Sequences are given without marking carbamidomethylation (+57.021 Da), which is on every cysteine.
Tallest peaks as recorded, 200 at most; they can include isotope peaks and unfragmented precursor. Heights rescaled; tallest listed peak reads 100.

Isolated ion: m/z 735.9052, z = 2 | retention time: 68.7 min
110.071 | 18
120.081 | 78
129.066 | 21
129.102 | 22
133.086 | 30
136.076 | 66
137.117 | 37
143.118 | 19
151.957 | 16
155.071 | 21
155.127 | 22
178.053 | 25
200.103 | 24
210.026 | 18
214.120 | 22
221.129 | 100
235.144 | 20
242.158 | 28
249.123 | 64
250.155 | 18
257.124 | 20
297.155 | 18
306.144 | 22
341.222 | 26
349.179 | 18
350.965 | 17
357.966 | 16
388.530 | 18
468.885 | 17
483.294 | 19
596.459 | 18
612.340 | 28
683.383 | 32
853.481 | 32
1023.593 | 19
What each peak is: 120.081 -> imm. F, 129.066 -> AG internal, 137.117 -> y(1)-H2O, 155.127 -> y(1), 200.103 -> AQ internal, 221.129 -> a(2), 242.158 -> y(2), 249.123 -> b(2), 257.124 -> AQG internal, 341.222 -> y(3), 612.340 -> y(6), 683.383 -> y(7), 853.481 -> y(9), 1023.593 -> y(11)
Shortlist:
* TFAQGLAVAGDVVSK[Label:13C(6)15N(2)] (0.99)
PTMs: a heavy SILAC label on K15
Calculated mass: 1469.7969 Da
Share of listed intensity explained: 54%
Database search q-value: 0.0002
Protein match: Glypican-4 (GPC4, O75487)
Location: 220-234

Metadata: The origin of the sample is Homo sapiens. The digesting enzyme was trypsin. What were the spectra measured on? Q Exactive.